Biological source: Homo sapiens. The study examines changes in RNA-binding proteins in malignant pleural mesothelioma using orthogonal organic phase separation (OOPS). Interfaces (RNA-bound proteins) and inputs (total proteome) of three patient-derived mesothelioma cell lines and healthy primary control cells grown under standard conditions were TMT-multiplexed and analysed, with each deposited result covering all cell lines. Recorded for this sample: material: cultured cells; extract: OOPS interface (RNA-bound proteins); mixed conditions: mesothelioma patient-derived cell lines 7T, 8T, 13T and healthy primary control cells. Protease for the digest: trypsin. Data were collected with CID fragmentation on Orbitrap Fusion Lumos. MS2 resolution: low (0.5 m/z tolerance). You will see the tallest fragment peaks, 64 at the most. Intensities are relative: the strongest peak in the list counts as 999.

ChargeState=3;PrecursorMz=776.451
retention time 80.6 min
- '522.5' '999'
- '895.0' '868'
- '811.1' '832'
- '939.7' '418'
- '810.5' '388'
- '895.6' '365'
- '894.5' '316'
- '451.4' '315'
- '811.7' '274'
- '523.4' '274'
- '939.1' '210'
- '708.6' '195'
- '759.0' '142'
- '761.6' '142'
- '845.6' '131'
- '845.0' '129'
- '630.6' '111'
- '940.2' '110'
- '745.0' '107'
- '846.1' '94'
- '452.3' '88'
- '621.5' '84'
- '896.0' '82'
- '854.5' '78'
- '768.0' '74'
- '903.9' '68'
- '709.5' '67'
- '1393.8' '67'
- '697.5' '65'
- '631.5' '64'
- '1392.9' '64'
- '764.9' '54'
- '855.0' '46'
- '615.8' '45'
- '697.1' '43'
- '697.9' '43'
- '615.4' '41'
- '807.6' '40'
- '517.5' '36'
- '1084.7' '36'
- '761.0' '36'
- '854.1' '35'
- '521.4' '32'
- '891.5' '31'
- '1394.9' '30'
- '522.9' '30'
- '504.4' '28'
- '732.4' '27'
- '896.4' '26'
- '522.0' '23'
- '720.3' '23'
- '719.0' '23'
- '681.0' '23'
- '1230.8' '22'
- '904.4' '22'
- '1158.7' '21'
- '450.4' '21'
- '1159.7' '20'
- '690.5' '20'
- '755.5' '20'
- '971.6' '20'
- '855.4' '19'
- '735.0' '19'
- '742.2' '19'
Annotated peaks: 451.4 -> y1 +K[+304.2071], 522.5 -> y2 +A, 621.5 -> y3 +V, 708.6 -> y4 +S, 807.6 -> y5 +V, 517.5 -> b2 +[+304.2071]-VI, 630.6 -> b3 +L, 1158.7 -> b8, 615.4 -> b9 2+ +A, 1392.9 -> b10 +Y, 697.1 -> b10 2+, 761.0 -> b11 2+ +Q, 810.5 -> b12 2+ +V, 854.1 -> b13 2+ +S, 939.1 -> b15 2+ +VA, 690.5 -> y4-H2O, 845.0 -> b13-H2O 2+, 894.5 -> b14-H2O 2+, 452.3 -> y1 13C, 1393.8 -> b10 13C
Candidates, best first:
#1 [+304.2071]-VILPQTSDAYQVSVAK[+304.2071] [99%]
Formula: C93[13C]14H177N21[15N]4O31; Explained intensity: 39%; Protein match: Adhesion G-protein coupled receptor G6 (ADGRG6, Q86SQ4); Location: 158-173; Order not fixed by the main ion series: V1-I2, P4-D8